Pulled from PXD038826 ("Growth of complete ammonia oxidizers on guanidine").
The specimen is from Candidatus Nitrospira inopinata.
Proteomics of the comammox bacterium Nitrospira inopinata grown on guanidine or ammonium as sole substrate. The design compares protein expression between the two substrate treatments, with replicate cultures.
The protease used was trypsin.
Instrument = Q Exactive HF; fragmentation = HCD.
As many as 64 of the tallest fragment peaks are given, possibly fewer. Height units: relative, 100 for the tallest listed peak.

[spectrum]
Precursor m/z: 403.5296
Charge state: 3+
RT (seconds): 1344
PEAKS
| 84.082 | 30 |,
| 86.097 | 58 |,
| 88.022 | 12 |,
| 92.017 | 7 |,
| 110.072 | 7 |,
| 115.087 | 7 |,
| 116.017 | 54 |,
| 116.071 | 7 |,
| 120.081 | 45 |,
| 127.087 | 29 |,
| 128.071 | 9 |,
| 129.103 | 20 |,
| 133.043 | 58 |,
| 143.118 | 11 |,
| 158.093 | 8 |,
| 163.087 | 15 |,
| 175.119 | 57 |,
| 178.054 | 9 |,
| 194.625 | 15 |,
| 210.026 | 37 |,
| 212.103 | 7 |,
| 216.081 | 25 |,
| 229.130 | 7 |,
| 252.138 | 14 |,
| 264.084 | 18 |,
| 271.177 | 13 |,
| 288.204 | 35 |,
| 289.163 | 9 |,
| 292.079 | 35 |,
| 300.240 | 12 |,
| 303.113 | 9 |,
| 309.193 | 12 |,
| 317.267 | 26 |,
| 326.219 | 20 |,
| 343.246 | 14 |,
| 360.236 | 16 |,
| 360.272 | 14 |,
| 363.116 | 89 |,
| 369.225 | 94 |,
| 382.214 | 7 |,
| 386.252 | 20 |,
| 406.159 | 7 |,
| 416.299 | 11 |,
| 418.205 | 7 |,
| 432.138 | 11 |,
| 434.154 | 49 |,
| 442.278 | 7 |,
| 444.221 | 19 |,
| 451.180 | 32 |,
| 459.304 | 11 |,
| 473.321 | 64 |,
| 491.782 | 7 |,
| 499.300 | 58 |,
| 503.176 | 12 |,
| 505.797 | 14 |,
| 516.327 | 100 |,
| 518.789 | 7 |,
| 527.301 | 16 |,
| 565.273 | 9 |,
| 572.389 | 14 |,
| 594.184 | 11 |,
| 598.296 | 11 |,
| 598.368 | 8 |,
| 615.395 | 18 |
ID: C(cam)MAAC(cam)VGK(carb)IR (fairly high, 90%)
Molecular formula: C47H85N17O14S3
Bonds covered: 8 of 9
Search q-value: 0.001
Measured neutral mass: 1207.567 Da
Ion assignments:
516.327 → y4
363.116 → b3
86.097 → imm(L/I)
499.300 → y4-NH3
133.043 → a1
175.119 → y1
434.154 → b4
288.204 → y2
292.079 → b2
615.395 → y5
264.084 → a2
271.177 → y2-NH3
459.304 → y3
594.184 → b5
303.113 → int. AAC(cam)
158.093 → y1-NH3
598.368 → y5-NH3
442.278 → y3-NH3
229.130 → int. GK(carb)
406.159 → a4